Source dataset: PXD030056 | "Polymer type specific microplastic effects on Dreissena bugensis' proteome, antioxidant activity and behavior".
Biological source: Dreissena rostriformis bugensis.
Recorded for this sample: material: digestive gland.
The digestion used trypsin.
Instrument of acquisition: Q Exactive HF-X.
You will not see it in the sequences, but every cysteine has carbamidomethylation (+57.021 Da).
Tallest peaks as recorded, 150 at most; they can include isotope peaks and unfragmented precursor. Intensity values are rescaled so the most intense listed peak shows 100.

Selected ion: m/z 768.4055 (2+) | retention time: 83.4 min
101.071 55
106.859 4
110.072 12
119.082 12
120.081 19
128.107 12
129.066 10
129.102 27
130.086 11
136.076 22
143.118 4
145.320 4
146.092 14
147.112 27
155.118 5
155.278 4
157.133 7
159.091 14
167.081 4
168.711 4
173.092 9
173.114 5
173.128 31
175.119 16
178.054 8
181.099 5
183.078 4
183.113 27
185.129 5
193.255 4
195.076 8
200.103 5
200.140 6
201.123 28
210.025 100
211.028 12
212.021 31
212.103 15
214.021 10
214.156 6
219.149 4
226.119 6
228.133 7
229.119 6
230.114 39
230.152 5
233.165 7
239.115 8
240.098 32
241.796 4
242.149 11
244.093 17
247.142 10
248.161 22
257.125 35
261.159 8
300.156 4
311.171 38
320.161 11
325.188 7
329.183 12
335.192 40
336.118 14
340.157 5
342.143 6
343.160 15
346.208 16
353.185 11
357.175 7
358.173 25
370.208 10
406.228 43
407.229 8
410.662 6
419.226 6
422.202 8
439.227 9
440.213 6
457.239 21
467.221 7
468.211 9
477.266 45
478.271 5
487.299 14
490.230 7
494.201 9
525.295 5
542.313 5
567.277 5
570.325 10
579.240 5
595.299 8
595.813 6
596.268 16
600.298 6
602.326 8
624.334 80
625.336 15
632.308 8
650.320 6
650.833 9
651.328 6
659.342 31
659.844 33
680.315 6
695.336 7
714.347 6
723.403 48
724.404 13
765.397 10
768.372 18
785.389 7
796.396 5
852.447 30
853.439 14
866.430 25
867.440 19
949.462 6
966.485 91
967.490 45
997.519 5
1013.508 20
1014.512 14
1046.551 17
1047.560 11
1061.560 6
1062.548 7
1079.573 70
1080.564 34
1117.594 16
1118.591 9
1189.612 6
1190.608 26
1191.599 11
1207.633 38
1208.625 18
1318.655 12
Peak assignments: y1 +K (147.112), y2 +T (248.161), y3 +S (335.192), y4 +A (406.228), y5 +A (477.266), y6 +F (624.334), y7 +V (723.403), y8 +E (852.447), y9 +N (966.485), y10 +L (1079.573), y11 +Q (1207.633), b2 +VT (201.123), b3 +Q (329.183), b4 +Q (457.239), b5 +L (570.325), y1-H2O (129.102), y1-NH3 (130.086), y2-H2O (230.152), y9-NH3 (949.462), y10-H2O (1061.560), y10-NH3 (1062.548), y11-H2O (1189.612), y11-NH3 (1190.608), y12-NH3 (1318.655), y12-H2O²⁺ (659.342), b2-H2O (183.113), b3-H2O (311.171), b4-H2O (439.227), b4-NH3 (440.213), a2 (173.128), int LN-CO (200.140), int TQ-H2O (212.103), int QL-CO (214.156), int VF-CO (219.149), int LN (228.133), int EV (229.119), int TQ (230.114), int QL (242.149), int NE (244.093), int VF (247.142), int QQ (257.125), int NEV (343.160), int LNE (357.175), int TQQ (358.173), int QQL (370.208), int NEVF (490.230), imm Q (101.071), imm F (120.081), y4+i (407.229), y5+i (478.271), y6+i (625.336), y12-H2O²⁺+i (659.844), y7+i (724.404), y9+i (967.490)
Peptide: VTQQLNEVFAASTK - high, 99%
Chemical formula: C67H110N18O23 | Calculated mass: 1534.7991 Da | Matched intensity: 58% | Bond coverage: 12 of 13 | Measured neutral mass: 1534.796 Da | Order not fixed by the main ion series: V1-T2
Looks chimeric with: YGDWFTYDKSPR, 2+, precursor 767.85. Ions: y1 (175.119), b3 (336.118), y4 (487.299), y5 (602.326), y7 (866.430), y8 (1013.508)